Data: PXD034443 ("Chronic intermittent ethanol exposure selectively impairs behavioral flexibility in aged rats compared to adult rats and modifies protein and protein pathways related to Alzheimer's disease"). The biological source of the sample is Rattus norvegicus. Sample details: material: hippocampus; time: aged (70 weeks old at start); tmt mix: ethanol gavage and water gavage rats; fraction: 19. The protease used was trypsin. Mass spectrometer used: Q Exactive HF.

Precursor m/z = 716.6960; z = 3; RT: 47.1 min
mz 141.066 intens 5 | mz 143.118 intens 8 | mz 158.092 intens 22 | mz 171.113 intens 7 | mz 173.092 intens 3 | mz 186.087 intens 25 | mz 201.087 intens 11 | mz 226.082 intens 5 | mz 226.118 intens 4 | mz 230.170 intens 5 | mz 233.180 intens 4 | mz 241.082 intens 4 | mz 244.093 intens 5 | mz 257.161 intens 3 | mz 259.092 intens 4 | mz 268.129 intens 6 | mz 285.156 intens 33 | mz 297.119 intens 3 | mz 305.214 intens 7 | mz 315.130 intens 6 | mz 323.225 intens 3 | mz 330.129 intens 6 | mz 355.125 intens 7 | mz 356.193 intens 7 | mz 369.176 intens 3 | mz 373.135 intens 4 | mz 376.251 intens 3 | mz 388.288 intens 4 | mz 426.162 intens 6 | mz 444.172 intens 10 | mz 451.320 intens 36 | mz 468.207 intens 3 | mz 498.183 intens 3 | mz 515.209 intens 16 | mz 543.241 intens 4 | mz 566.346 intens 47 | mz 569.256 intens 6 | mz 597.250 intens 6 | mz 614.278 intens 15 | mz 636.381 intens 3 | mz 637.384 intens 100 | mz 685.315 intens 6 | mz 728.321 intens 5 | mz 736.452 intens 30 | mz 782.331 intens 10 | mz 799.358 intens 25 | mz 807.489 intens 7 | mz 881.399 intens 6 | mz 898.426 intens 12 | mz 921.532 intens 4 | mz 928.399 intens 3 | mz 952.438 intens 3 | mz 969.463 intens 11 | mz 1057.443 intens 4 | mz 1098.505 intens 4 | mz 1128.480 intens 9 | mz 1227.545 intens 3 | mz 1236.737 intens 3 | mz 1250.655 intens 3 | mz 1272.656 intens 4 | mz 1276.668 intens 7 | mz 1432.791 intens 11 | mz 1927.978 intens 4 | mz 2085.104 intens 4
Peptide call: NAVAEENAVAEENAVADK[+304.2071] - almost certain
Precursor error: -0.2 ppm
Bonds covered: 15 of 17
Protein: Outer kinetochore KNL1 complex subunit ZWINT (Zwint, Q8VIL3)
Position in protein: 13-30
Annotation:
* 637.384 = y3
* 566.346 = y2
* 451.320 = y1
* 285.156 = b3
* 736.452 = y4
* 186.087 = b2
* 799.358 = b8
* 158.092 = a2
* 614.278 = b6
* 898.426 = b9
* 201.087 = int AE
* 969.463 = b10
* 782.331 = b8-17
* 444.172 = int AEEN
* 143.118 = int AV-28
* 356.193 = b4
* 171.113 = int AV
* 355.125 = int EEN-18
* 807.489 = y5
* 305.214 = whole tag
* 881.399 = b9-17
* 268.129 = b3-17
* 597.250 = b6-17
* 315.130 = int ENA
* 330.129 = int AEE
* 226.082 = int EN-18
* 728.321 = b7
* 244.093 = int EN
* 921.532 = y6
* 373.135 = int EEN
* 259.092 = int EE
* 1098.505 = b11
* 241.082 = int EE-18
* 1227.545 = b12
* 173.092 = int AE-28
* 1250.655 = y9
* 952.438 = b10-17
* 297.119 = int ENA-18
* 468.207 = b5-17
* 257.161 = a3